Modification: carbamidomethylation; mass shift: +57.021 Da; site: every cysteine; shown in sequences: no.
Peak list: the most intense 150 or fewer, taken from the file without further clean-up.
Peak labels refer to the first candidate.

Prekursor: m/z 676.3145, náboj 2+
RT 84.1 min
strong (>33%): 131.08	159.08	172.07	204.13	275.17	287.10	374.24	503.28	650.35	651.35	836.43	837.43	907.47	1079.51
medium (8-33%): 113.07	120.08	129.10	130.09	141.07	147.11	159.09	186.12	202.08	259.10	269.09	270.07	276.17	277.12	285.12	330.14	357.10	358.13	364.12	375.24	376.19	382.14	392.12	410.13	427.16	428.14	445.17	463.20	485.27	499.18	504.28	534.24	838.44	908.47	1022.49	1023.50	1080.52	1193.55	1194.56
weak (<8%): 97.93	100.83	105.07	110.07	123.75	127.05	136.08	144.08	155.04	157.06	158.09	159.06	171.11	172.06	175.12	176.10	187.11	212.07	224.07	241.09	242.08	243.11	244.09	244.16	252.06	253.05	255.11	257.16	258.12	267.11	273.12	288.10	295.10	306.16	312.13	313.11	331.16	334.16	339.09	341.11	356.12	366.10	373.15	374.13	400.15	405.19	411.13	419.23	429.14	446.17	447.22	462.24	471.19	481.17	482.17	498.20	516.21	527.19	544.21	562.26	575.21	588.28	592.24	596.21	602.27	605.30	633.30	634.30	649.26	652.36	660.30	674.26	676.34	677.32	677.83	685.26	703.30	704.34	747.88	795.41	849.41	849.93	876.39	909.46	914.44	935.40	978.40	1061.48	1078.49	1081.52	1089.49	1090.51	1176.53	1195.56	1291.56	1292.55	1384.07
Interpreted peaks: 147.11 [y1 +K]; 204.13 [y2 +G]; 275.17 [y3 +A]; 374.24 [y4 +V]; 503.28 [y5 +E]; 650.35 [y6 +F]; 836.43 [y7 +W]; 907.47 [y8 +A]; 1022.49 [y9 +D]; 1079.51 [y10 +G]; 1193.55 [y11 +N]; 159.08 [b2 +AS]; 273.12 [b3 +N]; 330.14 [b4 +G]; 445.17 [b5 +D]; 516.21 [b6 +A]; 129.10 [y1-H2O]; 130.09 [y1-NH3]; 186.12 [y2-H2O]; 187.11 [y2-NH3]; 257.16 [y3-H2O]; 485.27 [y5-H2O]; 1176.53 [y11-NH3]; 588.28 [y11-H2O++]; 141.07 [b2-H2O]; 255.11 [b3-H2O]; 312.13 [b4-H2O]; 313.11 [b4-NH3]; 427.16 [b5-H2O]; 428.14 [b5-NH3]; 498.20 [b6-H2O]; 499.18 [b6-NH3]; 131.08 [a2]; 144.08 [NG-CO internal]; 171.11 [VA internal]; 172.07 [NG internal]; 202.08 [SN internal]; 241.09 [SNG-H2O internal]; 244.09 [GDA internal]; 258.12 [AW internal]; 259.10 [SNG internal]; 277.12 [FE internal]; 287.10 [NGD internal]; 306.16 [WF-CO internal]; 334.16 [WF internal]; 358.13 [NGDA internal]; 373.15 [DAW internal]; 374.13 [SNGD internal]; 376.19 [FEV internal]; 405.19 [AWF internal]; 447.22 [FEVA internal]; 463.20 [WFE internal]; 534.24 [AWFE internal]; 562.26 [WFEV internal]; 120.08 [immonium F]; 159.09 [immonium W]; 276.17 [y3 isotope]; 288.10 [NGD internal isotope]; 375.24 [y4 isotope]; 429.14 [b5-NH3 isotope]; 446.17 [b5 isotope]; 504.28 [y5 isotope]; 651.35 [y6 isotope]; 652.36 [y6 2nd isotope]; 837.43 [y7 isotope]; 838.44 [y7 2nd isotope]; 908.47 [y8 isotope]; 909.46 [y8 2nd isotope]; 1023.50 [y9 isotope]; 1080.52 [y10 isotope]; 1081.52 [y10 2nd isotope]; 1194.56 [y11 isotope]; 1195.56 [y11 2nd isotope]
Likeliest peptide: ASNGDAWFEVAGK (0.99)
Modified residues: none
Molecular formula: C60H86N16O20
Theoretical neutral mass: 1350.6204 Da
Error: -4.4 ppm
Matched intensity: 80%

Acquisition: Sample origin: Nematostella vectensis. Protein cleavage by trypsin. The peptide ions were fragmented by HCD; the mass spectrometer was Q Exactive.